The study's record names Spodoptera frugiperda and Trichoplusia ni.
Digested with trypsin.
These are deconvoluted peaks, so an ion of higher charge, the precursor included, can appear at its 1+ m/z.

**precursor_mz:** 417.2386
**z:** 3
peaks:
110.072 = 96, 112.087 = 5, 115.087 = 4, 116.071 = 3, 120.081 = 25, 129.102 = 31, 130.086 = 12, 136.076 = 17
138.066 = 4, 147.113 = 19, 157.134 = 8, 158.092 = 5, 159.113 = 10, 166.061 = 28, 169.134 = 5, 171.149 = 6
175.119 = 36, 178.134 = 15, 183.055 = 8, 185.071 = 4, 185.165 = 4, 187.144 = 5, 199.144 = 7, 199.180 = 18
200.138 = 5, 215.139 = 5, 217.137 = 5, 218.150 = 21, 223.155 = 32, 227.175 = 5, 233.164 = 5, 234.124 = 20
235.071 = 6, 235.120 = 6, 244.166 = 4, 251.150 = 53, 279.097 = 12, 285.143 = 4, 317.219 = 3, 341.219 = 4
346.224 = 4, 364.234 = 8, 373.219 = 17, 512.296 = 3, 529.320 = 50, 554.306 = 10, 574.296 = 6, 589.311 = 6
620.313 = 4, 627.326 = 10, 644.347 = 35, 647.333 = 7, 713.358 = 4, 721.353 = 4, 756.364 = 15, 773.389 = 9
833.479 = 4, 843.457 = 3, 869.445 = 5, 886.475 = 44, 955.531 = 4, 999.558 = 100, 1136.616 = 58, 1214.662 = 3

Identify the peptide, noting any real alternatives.
LHLIEDRPTR
Match confidence: 99%
Other candidates: none close

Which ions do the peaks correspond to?
110.072: immonium H
112.087: immonium R-NH3
158.092: y1-NH3
175.119: y1
199.180: int LI-CO
223.155: a2
227.175: int LI
251.150: b2
346.224: b3-H2O
364.234: b3
373.219: y3
512.296: y4-NH3
529.320: y4
627.326: y5-NH3
644.347: y5
756.364: y6-NH3
773.389: y6
869.445: y7-NH3
886.475: y7
999.558: y8
1136.616: y9

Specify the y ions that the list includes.
y1, y3, y4, y5, y6, y7, y8 and y9.

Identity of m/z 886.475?
Assignment for m/z 886.475: y7, i.e. the last 7 residues (IEDRPTR), charge 1+.

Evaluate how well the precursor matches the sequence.
Theory gives m/z 417.2386; the error is then +0.1 ppm.

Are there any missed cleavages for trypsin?
Missed cleavages: none.